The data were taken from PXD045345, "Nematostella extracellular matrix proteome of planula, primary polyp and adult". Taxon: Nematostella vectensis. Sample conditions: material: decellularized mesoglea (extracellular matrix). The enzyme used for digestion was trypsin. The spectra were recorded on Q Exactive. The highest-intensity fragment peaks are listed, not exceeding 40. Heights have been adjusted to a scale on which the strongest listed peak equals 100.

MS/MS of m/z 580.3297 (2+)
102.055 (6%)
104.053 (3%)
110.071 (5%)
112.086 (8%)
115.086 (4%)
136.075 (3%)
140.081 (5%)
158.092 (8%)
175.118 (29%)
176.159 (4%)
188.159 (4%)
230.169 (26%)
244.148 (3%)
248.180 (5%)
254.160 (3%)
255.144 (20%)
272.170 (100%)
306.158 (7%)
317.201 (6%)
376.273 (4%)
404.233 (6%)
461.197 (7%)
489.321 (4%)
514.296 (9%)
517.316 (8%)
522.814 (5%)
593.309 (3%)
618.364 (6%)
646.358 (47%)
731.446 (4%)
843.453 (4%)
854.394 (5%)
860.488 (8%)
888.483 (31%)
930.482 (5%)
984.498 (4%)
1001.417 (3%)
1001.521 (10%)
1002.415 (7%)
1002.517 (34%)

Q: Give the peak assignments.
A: 175.118 = y1; 272.170 = y2; 514.296 = y4; 843.453 = y7; 317.201 = b1; 404.233 = b2; 517.316 = b3; 646.358 = b4; 888.483 = b6; 158.092 = y1-NH3; 254.160 = y2-H2O; 255.144 = y2-NH3; 489.321 = a3; 618.364 = a4; 860.488 = a6; 102.055 = E immonium; 112.086 = R-NH3 immonium; 230.169 = intact tag

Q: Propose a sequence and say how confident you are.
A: (tmt)-SSLEIEPR, probability 0.99

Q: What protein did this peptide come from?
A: Uncharacterized protein (NEMVEDRAFT_v1g104769, A7S505), residues 324 to 331.

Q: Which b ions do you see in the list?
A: b1, b2, b3, b4 and b6.

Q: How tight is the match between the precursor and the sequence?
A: Error in ppm: +0.1 (calculated m/z 580.3296).

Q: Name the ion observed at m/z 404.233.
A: The ion b2 accounts for m/z 404.233: the first 2 residues (SS), charge 1+.